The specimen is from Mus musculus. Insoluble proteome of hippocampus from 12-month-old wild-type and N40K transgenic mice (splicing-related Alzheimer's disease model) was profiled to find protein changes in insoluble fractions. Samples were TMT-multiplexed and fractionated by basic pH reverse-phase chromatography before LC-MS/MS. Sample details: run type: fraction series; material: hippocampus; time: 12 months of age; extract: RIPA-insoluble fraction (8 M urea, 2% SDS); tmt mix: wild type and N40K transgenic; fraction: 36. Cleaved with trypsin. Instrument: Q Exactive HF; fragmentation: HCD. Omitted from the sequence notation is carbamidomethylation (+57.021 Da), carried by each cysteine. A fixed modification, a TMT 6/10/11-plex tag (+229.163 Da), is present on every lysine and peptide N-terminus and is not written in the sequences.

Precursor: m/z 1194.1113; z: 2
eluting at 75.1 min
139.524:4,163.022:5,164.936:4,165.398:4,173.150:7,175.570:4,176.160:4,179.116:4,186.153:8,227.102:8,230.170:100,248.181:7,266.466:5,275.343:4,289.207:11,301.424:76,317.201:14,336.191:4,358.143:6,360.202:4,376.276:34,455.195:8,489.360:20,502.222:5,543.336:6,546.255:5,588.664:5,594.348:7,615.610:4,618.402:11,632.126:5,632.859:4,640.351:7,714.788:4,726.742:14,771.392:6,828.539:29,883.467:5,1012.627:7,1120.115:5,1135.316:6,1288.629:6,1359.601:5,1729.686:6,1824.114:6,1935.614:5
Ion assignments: 230.170 -> whole tag | 376.276 -> y1 | 828.539 -> y5 | 489.360 -> y2 | 317.201 -> b1 | 289.207 -> a1 | 618.402 -> y3 | 455.195 -> internal PPEM | 640.351 -> b4 | 1012.627 -> y7 | 358.143 -> internal PEM | 771.392 -> b5
Candidate peptides: {"SPPEMLESDCPSPLELK": "90%"}
Elemental formula: C98[13C]8H173N21[15N]2O34S2; Matched intensity: 50%; Cleavages seen: 8 of 16; Neutral mass: 2386.208 Da